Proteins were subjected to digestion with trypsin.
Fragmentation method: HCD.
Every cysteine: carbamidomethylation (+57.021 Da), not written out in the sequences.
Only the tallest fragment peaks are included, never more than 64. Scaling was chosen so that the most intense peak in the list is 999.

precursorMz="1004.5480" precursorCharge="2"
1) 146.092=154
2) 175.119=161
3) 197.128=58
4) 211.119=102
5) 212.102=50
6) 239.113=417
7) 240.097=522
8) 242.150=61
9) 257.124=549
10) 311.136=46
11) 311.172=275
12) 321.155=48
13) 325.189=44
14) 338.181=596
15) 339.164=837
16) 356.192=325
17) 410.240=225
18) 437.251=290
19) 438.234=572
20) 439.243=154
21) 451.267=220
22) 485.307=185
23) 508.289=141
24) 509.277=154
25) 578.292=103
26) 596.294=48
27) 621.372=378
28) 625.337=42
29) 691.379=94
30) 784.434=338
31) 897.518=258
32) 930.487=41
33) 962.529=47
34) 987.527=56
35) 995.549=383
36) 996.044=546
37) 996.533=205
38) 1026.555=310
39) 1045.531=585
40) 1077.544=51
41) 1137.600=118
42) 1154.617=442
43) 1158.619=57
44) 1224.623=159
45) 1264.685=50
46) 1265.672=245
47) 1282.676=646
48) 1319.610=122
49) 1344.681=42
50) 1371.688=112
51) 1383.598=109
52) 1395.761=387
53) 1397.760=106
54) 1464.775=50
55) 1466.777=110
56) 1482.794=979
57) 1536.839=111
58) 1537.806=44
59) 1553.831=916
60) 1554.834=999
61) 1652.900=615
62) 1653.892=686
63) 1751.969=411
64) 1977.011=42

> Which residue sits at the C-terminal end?
That is arginine (R).

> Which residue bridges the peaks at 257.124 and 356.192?
Measured gap 99.068 versus residue mass 99.068: a match to valine (V).

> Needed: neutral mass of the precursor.
Using (m/z − 1.00728) × 2, the mass is 2007.081 Da.

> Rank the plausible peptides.
QQVVASLQQELYGLLYR (very high, 99%)

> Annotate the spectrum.
175.12 is y(1), 239.11 is b(2)-18, 240.10 is b(2)-17, 242.15 is LQ internal, 257.12 is b(2), 321.16 is y(2)-17, 338.18 is y(2), 339.16 is b(3)-17, 356.19 is b(3), 437.25 is b(4)-18, 438.23 is b(4)-17, 451.27 is y(3), 508.29 is b(5)-18, 509.28 is b(5)-17, 621.37 is y(5), 784.43 is y(6), 897.52 is y(7), 995.55 is precursor-18^2+, 996.04 is precursor-18^2+ M+1, 1026.56 is y(8), 1137.60 is y(9)-17, 1154.62 is y(9), 1282.68 is y(10), 1395.76 is y(11), 1464.78 is y(12)-18, 1482.79 is y(12), 1553.83 is y(13), 1554.83 is y(13) M+1, 1652.90 is y(14), 1653.89 is b(15)-17, 1751.97 is y(15)

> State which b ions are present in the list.
b2 and b3.

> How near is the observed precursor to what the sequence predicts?
theoretical_mz=1004.5467; error=+1.3 ppm.

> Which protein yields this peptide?
Uncharacterized protein (AZI87_03955, A0A161PDT3, Bdellovibrio bacteriovorus), residues 643 to 659 (not unique: other genes encoding it, 3).